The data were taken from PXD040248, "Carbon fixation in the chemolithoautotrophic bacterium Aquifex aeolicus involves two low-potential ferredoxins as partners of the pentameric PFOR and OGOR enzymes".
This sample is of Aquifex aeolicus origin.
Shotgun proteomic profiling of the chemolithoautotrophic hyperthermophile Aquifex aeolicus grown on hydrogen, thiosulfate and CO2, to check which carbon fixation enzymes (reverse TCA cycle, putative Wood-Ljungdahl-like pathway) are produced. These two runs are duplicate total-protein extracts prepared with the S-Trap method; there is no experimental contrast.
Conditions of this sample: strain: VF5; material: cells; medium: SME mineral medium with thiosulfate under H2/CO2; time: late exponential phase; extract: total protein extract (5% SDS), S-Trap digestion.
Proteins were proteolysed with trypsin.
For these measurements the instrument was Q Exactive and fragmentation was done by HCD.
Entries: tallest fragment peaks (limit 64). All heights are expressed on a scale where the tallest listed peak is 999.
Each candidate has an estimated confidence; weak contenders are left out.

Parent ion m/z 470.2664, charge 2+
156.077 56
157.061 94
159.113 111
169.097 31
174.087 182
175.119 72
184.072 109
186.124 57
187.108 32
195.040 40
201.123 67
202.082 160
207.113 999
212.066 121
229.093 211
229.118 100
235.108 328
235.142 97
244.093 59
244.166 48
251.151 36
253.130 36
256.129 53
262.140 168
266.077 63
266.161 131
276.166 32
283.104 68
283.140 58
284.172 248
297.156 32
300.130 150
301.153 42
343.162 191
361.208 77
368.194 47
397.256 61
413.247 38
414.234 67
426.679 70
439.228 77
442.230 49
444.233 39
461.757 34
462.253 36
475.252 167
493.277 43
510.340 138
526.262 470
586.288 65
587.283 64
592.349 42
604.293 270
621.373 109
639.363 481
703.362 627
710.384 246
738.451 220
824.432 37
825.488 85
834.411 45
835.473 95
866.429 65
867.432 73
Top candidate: NSVELIHK 99%
Mods: none; Backbone bonds with an ion: 6 of 7; Taxon: Aquifex aeolicus; Precursor neutral mass: 938.518 Da; Order taken from the database: H7-K8
What each peak is:
mz,ion
284.17,y2
397.26,y3
510.34,y4
738.45,y6
825.49,y7
413.25,y7++
202.08,b2
301.15,b3
266.16,y2-H2O
621.37,y5-H2O
184.07,b2-H2O
283.14,b3-H2O
174.09,a2
461.76,prec-NH3++
Likely co-fragmented peptide: AYVENVDK [z=2] - b2 235.11, y2 262.14, y3 361.21, y4 475.25, y5 604.29, y6 703.36, y7 866.43